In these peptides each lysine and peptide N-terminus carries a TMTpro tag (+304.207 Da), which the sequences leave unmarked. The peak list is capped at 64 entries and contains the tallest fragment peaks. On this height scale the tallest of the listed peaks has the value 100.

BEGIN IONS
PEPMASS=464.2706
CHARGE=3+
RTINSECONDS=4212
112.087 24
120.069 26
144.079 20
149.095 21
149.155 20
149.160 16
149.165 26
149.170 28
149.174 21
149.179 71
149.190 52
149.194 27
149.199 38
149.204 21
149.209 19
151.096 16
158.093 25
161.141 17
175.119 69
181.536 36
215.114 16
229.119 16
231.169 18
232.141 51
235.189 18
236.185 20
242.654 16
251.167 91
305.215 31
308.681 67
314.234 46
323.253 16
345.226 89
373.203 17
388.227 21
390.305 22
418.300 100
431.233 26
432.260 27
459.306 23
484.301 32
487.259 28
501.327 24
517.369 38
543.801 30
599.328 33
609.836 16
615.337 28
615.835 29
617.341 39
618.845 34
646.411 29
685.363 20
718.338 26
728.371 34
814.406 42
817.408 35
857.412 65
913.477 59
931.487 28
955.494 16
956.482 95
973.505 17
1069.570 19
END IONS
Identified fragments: 112.087 Imm-R-NH3; 158.093 y1-NH3; 175.119 y1; 215.114 y2-NH3; 229.119 internal VE; 232.141 y2; 242.654 y4-NH3²⁺; 251.167 y4²⁺; 305.215 whole tag; 308.681 y5²⁺; 345.226 y3; 373.203 y6²⁺; 390.305 a1; 418.300 b1; 484.301 y4-NH3; 487.259 y8²⁺; 501.327 y4; 517.369 b2; 599.328 y5-NH3; 646.411 b3; 728.371 y6-NH3; 857.412 y7-NH3; 955.494 y8-H2O; 956.482 y8-NH3; 973.505 y8
ID: LVEEDRIGR (99%)
Modifications: only the fixed ones | Elemental formula: C53[13C]7H104N16[15N]2O19 | Precursor error: -0.1 ppm | Intensity explained: 49% | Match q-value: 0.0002 | Protein match: Proline-rich transmembrane protein 2 (Prrt2, E9PUL5) | Neutral mass: 1389.790 Da | Residues whose order the peaks leave open: none

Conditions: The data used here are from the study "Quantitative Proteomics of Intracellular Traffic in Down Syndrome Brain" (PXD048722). Species sampled: Mus musculus. Recorded for this sample: strain: Ts65Dn x B6C3F1 offspring; material: cerebral cortex synaptic fraction; extract: Triton-insoluble synaptic fraction. Proteins were cut into peptides with trypsin. Acquisition instrument: Orbitrap Fusion.